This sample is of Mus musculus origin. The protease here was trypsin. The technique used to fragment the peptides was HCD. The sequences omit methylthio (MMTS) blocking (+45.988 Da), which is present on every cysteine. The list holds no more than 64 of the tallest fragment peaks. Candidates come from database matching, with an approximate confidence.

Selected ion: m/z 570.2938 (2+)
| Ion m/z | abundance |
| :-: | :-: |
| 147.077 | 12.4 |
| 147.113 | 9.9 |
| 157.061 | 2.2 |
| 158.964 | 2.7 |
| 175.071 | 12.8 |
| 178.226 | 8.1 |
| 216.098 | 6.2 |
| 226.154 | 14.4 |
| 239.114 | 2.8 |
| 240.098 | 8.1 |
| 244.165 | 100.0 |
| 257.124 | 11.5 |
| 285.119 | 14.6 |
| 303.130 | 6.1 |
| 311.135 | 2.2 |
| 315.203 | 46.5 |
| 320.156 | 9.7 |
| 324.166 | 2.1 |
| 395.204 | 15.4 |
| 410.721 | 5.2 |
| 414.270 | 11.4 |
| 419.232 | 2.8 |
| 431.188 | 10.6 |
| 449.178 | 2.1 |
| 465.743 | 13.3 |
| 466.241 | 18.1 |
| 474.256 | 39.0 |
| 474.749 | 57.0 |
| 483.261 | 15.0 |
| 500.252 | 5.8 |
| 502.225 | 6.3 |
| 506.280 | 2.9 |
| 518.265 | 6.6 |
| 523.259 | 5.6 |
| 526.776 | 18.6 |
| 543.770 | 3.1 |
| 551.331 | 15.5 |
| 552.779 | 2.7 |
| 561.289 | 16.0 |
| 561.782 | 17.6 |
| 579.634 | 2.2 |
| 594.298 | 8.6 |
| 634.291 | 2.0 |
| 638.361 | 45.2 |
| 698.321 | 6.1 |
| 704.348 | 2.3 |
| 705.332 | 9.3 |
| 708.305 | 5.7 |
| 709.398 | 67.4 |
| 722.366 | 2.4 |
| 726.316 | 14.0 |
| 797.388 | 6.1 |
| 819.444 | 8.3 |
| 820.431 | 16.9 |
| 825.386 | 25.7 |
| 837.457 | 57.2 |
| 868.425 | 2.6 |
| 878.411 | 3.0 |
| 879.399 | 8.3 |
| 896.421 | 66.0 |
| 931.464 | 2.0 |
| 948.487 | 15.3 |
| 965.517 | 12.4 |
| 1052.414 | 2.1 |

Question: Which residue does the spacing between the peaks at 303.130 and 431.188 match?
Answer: The match is glutamine (Q): gap 128.058, residue mass 128.059.

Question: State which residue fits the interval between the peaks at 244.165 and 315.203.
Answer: Peak-to-peak difference 71.038; matches alanine (A), residue mass 71.037.

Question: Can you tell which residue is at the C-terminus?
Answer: K = lysine.

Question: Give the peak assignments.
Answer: 147.113 [y1], 244.165 [y2], 315.203 [y3], 414.270 [y4], 551.331 [y5], 638.361 [y6], 709.398 [y7], 837.457 [y8], 419.232 [y8++], 965.517 [y9], 483.261 [y9++], 526.776 [y10++], 175.071 [b2], 303.130 [b3], 431.188 [b4], 502.225 [b5], 726.316 [b7], 825.386 [b8], 896.421 [b9], 226.154 [y2-H2O], 819.444 [y8-H2O], 820.431 [y8-NH3], 410.721 [y8-NH3++], 948.487 [y9-NH3], 474.256 [y9-H2O++], 474.749 [y9-NH3++], 518.265 [y10-NH3++], 157.061 [b2-H2O], 285.119 [b3-H2O], 708.305 [b7-H2O], 878.411 [b9-H2O], 879.399 [b9-NH3], 147.077 [a2], 698.321 [a7], 797.388 [a8], 868.425 [a9], 561.289 [parent-H2O++], 561.782 [parent-NH3++], 216.098 [int SQ], 257.124 [int QQ], 324.166 [int SHV], 395.204 [int ASHV]

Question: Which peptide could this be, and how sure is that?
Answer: SSQQASHVAPK
P(correct): 0.99
Also possible: n/a

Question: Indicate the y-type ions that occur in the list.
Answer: y1, y2, y3, y4, y5, y6, y7, y8, y9 and y10.

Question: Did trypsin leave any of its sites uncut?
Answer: It has none.